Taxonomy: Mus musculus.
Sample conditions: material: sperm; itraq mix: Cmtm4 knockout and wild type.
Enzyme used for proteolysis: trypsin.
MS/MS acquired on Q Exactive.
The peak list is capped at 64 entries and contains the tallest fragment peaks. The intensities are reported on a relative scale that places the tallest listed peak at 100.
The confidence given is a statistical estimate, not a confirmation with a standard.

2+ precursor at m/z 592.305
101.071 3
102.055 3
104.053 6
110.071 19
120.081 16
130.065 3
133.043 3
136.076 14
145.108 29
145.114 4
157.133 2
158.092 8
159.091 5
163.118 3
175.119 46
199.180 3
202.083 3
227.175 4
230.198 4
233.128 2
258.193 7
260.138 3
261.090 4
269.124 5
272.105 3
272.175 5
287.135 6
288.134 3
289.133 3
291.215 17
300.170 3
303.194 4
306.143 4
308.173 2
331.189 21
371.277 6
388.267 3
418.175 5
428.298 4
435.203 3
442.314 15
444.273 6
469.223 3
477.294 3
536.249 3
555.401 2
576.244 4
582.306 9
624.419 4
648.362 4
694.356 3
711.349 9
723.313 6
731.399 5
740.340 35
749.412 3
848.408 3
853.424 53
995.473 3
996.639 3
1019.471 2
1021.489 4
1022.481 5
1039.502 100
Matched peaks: 102.06: imm E | 104.05: imm M | 120.08: imm F | 145.11: intact tag | 158.09: y1-17 | 159.09: imm W | 175.12: y1 | 261.09: internal ME | 287.14: y2-17 | 288.13: y5-18^2 | 303.19: a1 | 306.14: internal FGT | 331.19: b1 | 418.18: y3-17 | 435.20: y3 | 444.27: b2 | 536.25: y4 | 576.24: y5-17 | 648.36: b4 | 723.31: y6-17 | 731.40: b5-18 | 740.34: y6 | 749.41: b5 | 853.42: y7
Top hit: (itraq4)-WLFGTMER [near certain, 99%]
Calculated monoisotopic mass: 1182.5977 Da; Share of listed intensity explained: 49%; Bond coverage: 5 of 7; Residues the ladder does not order: F3-G4, M6-E7